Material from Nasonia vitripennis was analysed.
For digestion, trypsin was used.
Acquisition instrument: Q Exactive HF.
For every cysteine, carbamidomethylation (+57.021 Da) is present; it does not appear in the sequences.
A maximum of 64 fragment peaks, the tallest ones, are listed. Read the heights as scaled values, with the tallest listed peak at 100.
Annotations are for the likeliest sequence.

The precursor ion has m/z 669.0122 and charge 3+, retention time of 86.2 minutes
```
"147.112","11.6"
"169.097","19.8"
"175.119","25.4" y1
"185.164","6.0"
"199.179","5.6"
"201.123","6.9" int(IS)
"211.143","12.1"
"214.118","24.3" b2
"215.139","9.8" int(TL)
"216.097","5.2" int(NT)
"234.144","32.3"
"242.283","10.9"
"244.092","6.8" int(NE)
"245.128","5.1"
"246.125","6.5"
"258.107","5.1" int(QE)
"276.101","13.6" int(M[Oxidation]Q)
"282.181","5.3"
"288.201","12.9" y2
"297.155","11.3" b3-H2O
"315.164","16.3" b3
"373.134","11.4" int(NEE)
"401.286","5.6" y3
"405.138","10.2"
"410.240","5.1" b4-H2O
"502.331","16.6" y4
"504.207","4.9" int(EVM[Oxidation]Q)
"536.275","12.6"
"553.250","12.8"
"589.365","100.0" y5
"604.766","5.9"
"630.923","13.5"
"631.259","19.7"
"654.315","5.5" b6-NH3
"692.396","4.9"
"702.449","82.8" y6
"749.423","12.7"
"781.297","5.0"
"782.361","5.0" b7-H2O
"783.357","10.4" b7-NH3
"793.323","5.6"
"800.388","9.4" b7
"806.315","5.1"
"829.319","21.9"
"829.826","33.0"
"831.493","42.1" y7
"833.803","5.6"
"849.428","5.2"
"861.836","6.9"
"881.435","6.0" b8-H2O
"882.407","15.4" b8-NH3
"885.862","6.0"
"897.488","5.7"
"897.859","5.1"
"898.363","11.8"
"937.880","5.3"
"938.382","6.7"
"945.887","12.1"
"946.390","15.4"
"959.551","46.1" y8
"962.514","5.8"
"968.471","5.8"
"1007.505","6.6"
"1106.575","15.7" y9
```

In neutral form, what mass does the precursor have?
Subtract 1.00728 from the m/z and multiply the result by 3: 2004.015 Da.

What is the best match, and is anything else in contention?
VNTLNEEVM[Oxidation]QEISTILR (confidence 99%)